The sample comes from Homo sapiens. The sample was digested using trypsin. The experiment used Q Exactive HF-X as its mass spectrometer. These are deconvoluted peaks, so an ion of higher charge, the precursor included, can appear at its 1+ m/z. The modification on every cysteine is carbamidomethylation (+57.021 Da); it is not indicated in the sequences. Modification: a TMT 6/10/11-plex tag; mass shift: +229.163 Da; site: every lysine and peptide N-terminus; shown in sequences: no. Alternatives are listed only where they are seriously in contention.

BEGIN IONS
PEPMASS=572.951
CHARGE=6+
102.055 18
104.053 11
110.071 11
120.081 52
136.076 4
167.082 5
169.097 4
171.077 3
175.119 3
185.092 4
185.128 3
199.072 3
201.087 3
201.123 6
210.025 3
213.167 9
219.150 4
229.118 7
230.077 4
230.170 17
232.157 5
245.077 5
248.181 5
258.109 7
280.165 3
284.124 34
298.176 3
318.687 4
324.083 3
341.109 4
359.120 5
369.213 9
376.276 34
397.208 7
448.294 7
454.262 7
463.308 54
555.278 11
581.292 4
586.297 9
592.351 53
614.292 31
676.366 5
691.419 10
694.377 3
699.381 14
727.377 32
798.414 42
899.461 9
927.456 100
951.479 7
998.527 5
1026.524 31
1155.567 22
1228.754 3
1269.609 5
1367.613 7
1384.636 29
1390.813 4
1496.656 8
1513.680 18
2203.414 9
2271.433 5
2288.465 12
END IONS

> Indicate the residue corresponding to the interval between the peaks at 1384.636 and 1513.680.
The distance between the peaks is 129.044, which fits the residue mass of glutamate (E), 129.043.

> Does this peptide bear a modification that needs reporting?
No reportable modification.

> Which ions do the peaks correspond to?
376.276 y1 +K | 463.308 y2 +S | 232.157 y2 2+ | 592.351 y3 +E | 691.419 y4 +V | 454.262 b2 +SH | 614.292 b3 +C | 727.377 b4 +I | 798.414 b5 +A | 927.456 b6 +E | 1026.524 b7 +V | 1155.567 b8 +E | 1269.609 b9 +N | 1384.636 b10 +D | 1513.680 b11 +E | 1367.613 b10-NH3 | 1496.656 b11-NH3 | 586.297 a3 | 699.381 a4 | 899.461 a6 | 998.527 a7 | 167.082 internal PS-H2O | 169.097 internal PA | 185.092 internal PS | 185.128 internal IA | 201.087 internal AE | 201.123 internal SL | 229.118 internal EV | 230.077 internal ND | 245.077 internal DE | 258.109 internal AAD | 280.165 internal LPS-H2O | 284.124 internal PAD | 298.176 internal LPS | 341.109 internal END-H2O | 359.120 internal END | 369.213 internal PSLA | 397.208 internal PADL | 555.278 internal PSLAAD | 581.292 internal PADLPS | 102.055 imm. E | 104.053 imm. M | 110.071 imm. H | 120.081 imm. F | 230.170 tag ion

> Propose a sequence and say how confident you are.
SHCIAEVENDEMPADLPSLAADFVESK (99%)

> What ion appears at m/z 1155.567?
The peak at m/z 1155.567 is the ion b8, which here means the first 8 residues (SHCIAEVE), charge 1+.

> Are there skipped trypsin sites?
No site was missed.

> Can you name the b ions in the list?
b2, b3, b4, b5, b6, b7, b8, b9, b10 and b11.